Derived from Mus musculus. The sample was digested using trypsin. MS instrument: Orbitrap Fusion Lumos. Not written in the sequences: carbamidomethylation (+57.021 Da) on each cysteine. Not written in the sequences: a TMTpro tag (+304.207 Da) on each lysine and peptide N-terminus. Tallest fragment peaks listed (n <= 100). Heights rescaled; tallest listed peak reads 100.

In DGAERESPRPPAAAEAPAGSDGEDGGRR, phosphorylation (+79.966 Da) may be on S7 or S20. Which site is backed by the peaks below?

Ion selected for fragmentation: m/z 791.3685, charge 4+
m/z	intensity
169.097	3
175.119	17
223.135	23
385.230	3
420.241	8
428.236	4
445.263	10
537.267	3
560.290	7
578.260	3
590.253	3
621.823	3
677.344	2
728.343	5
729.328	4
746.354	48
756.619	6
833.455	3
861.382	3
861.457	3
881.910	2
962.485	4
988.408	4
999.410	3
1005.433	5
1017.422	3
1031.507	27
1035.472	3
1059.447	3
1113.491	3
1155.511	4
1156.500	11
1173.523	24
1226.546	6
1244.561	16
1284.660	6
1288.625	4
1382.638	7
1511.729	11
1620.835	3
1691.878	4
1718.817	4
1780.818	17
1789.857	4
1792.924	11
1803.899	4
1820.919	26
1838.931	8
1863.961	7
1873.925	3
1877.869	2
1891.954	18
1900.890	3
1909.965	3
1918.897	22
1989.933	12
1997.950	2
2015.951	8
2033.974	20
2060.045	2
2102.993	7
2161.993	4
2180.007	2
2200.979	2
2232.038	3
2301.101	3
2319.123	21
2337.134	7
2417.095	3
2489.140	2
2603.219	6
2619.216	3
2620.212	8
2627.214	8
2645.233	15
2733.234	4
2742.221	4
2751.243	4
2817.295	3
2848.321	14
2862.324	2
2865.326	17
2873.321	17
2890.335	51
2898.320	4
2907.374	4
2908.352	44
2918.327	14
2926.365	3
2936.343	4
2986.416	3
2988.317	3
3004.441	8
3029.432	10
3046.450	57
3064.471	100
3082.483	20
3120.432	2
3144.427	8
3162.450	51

The modification is on S7: DGAERES[+79.9663]PRPPAAAEAPAGSDGEDGGRR. y12 at 1173.523, y19 at 1780.818 and y21 at 2033.974 can be matched with the modification on S7, but not with it on S20.

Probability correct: 0.99
Ions assigned: internal-PA 169.097; y1 175.119; y4^2+ 223.135; b1 420.241; y4-NH3 428.236; y4 445.263; internal-PPAAAE 537.267; y5 560.290; y12-H2O^2+ 578.260; b4 677.344; y7-H2O 728.343; y7-NH3 729.328; y7 746.354; y8 861.382; y19-H2O^2+ 881.910; b6 962.485; y10-NH3 988.408; y10 1005.433; b7-H3PO4 1031.507; y11-NH3 1059.447; y12-H2O 1155.511; y12-NH3 1156.500; y12 1173.523; b8 1226.546; y13 1244.561; b9-H3PO4 1284.660; b9 1382.638; b13-H3PO4 1620.835; b14-H3PO4 1691.878; b13 1718.817; y19 1780.818; b14 1789.857; b15-H3PO4 1820.919; b16-H3PO4 1891.954; b15-H2O 1900.890; b15 1918.897; b16 1989.933; y21-H2O 2015.951; y21 2033.974; b18-H3PO4 2060.045; y22-H3PO4 2102.993; y22 2200.979; y23-H3PO4 2232.038; b21-H3PO4 2319.123; b21 2417.095; b24-H3PO4 2620.212; y27-H3PO4 2645.233; b27 2988.317; parent 3162.450